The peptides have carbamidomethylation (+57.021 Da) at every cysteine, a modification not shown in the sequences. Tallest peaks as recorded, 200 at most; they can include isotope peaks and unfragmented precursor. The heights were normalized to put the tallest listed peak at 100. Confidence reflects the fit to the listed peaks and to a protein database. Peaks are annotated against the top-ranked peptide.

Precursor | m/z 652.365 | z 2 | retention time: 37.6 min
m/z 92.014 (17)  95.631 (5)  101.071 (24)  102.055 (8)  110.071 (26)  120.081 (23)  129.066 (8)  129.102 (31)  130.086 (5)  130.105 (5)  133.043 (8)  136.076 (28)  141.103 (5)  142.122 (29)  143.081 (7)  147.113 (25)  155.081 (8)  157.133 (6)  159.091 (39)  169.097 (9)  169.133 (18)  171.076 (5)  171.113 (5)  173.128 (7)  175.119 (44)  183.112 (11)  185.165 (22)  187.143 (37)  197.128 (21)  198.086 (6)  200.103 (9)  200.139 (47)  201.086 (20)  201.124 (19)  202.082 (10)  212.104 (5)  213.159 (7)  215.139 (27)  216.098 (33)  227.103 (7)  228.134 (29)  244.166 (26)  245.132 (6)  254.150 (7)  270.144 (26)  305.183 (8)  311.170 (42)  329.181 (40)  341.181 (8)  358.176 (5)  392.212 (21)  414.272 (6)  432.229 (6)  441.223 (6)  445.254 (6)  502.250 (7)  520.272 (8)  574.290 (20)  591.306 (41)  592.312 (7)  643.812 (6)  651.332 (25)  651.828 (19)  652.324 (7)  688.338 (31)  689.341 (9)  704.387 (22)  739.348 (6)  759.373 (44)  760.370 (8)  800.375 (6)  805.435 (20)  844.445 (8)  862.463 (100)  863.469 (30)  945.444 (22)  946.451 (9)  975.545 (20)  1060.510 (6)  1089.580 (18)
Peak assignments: 147.113 -> y1 +K, 305.183 -> y3 +GT, 392.212 -> y4 +S, 520.272 -> y5 +Q, 591.306 -> y6 +A, 704.387 -> y7 +I, 805.435 -> y8 +T, 862.463 -> y9 +G, 975.545 -> y10 +L, 1089.580 -> y11 +N, 215.139 -> b2 +IT, 329.181 -> b3 +N, 129.102 -> y1-H2O, 130.086 -> y1-NH3, 844.445 -> y9-H2O, 197.128 -> b2-H2O, 311.170 -> b3-H2O, 187.143 -> a2, 101.071 -> imm Q, 130.105 -> y1-H2O iso1, 592.312 -> y6 iso1, 863.469 -> y9 iso1
Ranking:
* ITNLGTIAQSGTK, secure
Modifications: none | Matched intensity: 40% | Bond coverage: 10 of 12 | Measured neutral mass: 1302.715 Da | Peptide ends: one end was not made by the enzyme

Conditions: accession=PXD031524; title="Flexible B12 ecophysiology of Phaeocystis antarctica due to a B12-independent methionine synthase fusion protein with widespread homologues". Biological source: Phaeocystis antarctica. Tryptic digests of culture proteins; trap and C18 reverse-phase nano-LC (140 min gradient) on a Q Exactive Orbitrap, data-dependent top-10 MS2, label-free. Cleavage enzyme: trypsin. These spectra were measured on Q Exactive.